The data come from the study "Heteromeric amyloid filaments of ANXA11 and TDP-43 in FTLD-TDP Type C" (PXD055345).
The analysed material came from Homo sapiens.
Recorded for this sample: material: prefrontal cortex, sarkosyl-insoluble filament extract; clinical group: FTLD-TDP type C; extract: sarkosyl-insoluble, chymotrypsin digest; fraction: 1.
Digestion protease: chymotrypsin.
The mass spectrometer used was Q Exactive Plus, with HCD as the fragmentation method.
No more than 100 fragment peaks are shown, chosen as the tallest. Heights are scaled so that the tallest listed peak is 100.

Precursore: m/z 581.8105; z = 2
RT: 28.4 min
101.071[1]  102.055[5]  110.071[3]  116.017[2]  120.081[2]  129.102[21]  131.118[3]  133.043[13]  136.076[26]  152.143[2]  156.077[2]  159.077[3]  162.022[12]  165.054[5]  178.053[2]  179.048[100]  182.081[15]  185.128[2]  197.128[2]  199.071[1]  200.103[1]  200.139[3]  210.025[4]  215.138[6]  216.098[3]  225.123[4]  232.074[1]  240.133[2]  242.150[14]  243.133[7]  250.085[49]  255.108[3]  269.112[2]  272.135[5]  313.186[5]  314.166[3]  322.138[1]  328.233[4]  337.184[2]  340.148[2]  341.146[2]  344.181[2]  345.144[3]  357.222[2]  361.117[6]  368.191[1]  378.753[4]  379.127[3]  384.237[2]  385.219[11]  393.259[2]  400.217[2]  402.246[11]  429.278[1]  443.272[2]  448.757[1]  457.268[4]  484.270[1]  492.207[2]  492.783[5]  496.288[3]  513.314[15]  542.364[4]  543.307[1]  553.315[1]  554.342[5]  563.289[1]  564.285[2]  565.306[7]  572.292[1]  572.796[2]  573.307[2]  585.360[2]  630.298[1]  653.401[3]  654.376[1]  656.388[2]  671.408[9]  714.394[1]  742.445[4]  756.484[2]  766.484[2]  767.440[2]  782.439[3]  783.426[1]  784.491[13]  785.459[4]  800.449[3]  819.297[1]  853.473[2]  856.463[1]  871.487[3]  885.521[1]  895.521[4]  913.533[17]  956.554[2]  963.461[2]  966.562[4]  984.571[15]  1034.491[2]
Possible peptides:
  KAKTLEIEAC[Carbamidomethyl] (99%)
Intensity explained: 51% | Backbone bonds with an ion: 8 of 9 | Organism: Homo sapiens | Termini: one end was not made by the enzyme | Order not fixed by the main ion series: K1-A2
Assignments:
102.055 → immonium E
133.043 → immonium C(cam)
179.048 → y1+
197.128 → int TL-H2O
200.139 → b2+
215.138 → int TL
225.123 → int LE-H2O
232.074 → y2-H2O+
243.133 → int LE
250.085 → y2+
328.233 → b3+
344.181 → int TLE
361.117 → y3-H2O+
379.127 → y3+
384.237 → b7-NH3++
429.278 → b4+
448.757 → b8-NH3++
457.268 → b8++
484.270 → b9-NH3++
492.207 → y4+
542.364 → b5+
653.401 → b6-H2O+
654.376 → b6-NH3+
671.408 → b6+
766.484 → b7-H2O+
784.491 → b7+
895.521 → b8-H2O+
913.533 → b8+
966.562 → b9-H2O+
984.571 → b9+